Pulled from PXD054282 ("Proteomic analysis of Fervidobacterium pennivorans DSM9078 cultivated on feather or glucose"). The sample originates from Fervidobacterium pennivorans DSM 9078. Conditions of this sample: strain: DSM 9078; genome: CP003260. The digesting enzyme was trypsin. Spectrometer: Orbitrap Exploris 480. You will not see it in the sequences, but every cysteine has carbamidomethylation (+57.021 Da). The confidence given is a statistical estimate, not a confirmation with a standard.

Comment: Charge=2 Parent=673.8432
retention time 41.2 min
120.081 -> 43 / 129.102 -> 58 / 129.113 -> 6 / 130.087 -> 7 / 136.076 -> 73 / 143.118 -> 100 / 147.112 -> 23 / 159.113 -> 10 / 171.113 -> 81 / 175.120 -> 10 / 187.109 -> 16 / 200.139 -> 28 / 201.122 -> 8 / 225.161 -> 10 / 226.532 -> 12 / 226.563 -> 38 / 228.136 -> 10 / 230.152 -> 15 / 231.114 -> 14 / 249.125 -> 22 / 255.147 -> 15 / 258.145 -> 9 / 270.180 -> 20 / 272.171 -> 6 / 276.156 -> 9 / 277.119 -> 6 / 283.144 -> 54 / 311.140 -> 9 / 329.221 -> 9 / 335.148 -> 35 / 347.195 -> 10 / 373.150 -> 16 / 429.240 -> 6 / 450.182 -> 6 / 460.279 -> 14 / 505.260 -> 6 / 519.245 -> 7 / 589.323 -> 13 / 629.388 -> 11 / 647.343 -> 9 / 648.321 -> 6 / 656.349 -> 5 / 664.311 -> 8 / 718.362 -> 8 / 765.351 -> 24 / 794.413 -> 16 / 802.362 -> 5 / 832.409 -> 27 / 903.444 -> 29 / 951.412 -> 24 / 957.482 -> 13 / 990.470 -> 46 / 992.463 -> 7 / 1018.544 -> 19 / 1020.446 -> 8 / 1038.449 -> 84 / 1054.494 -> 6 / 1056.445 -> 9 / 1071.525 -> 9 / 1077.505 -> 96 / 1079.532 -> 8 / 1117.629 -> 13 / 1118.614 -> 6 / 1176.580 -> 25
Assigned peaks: y1 +K = 147.112; y2 +E = 276.156; y3 +A = 347.195; y4 +L = 460.279; y5 +E = 589.323; y6 +E = 718.362; y7 +N = 832.409; y8 +A = 903.444; y9 +S = 990.470; y10 +S = 1077.505; y11 +V = 1176.580; b2 +GI = 171.113; b3 +V = 270.180; b11 = 1071.525; y1-H2O = 129.102; y1-NH3 = 130.087; y2-H2O = 258.145; b11-NH3 = 1054.494; a2 = 143.118
Call: GIVSSANEELAEK
Probability correct: 99%
Calculated monoisotopic mass: 1345.6725 Da
Intensity explained: 43%
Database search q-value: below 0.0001
Species: Fervidobacterium pennivorans
Peptide ends: one end was not made by the enzyme